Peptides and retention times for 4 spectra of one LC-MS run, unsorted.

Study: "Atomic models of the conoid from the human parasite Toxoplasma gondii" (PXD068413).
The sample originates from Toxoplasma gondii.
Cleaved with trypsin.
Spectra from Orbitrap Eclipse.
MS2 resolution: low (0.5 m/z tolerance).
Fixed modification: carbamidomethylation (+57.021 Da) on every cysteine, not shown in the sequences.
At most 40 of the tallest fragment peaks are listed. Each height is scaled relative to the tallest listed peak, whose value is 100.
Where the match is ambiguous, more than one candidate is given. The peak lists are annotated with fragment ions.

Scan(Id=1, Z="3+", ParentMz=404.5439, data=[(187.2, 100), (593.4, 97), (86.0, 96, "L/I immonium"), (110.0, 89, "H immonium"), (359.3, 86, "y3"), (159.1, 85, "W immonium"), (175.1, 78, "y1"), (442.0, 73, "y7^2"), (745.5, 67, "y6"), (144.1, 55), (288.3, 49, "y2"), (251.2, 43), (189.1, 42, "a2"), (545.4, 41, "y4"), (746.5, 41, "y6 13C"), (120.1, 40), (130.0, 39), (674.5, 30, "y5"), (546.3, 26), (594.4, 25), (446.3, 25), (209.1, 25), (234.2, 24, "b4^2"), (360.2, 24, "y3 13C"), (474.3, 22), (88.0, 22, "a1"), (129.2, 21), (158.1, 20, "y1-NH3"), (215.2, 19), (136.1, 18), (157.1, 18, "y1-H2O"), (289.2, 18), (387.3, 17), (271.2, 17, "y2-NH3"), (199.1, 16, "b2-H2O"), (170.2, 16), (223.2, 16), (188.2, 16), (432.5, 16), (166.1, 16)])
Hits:
1. DTLHAEWAIR (prob. 0.99)
tR = 48.2 min

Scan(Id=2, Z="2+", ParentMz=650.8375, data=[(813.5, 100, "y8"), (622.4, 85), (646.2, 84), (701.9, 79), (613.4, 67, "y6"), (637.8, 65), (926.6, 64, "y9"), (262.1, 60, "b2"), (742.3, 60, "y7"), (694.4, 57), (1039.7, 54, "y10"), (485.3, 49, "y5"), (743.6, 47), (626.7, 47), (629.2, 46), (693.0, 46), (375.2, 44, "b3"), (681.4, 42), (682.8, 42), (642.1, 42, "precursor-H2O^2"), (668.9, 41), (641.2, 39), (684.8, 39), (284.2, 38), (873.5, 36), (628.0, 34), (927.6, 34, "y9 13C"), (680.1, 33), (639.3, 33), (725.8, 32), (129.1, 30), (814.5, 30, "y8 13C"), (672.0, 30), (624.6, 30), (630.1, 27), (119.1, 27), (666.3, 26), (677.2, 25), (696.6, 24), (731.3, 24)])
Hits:
1. TCLLAEQPGVGR (prob. 0.99)
tR = 41.6 min

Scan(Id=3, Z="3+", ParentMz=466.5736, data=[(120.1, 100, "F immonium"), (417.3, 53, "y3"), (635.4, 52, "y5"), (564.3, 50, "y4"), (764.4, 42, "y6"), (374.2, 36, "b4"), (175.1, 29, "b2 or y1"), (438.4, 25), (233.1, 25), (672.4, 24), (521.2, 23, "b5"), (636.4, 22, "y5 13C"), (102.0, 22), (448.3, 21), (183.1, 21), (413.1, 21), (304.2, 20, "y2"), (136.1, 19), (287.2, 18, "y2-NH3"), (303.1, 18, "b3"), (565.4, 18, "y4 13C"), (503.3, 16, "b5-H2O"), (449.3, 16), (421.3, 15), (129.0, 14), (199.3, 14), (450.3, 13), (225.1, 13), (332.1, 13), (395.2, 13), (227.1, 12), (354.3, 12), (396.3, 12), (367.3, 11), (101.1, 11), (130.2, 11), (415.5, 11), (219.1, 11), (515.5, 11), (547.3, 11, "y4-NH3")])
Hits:
1. SSQAFIEAFLER (prob. 0.99)
tR = 85.2 min

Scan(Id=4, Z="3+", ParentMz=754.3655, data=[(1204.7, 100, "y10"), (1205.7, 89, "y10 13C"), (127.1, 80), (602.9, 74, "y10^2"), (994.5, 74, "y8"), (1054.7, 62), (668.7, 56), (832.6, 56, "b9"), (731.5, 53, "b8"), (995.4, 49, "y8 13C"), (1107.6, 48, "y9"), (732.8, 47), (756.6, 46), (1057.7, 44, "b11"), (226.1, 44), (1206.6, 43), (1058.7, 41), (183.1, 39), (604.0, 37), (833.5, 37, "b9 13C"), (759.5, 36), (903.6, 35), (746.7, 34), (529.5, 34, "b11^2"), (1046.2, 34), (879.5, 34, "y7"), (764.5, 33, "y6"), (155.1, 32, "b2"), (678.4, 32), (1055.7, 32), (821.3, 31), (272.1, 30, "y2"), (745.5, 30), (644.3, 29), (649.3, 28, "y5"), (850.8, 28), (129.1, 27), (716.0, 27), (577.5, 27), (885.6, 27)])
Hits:
1. GPPAGTHLTPQPLDDDEFTPR (prob. 0.99)
tR = 59.7 min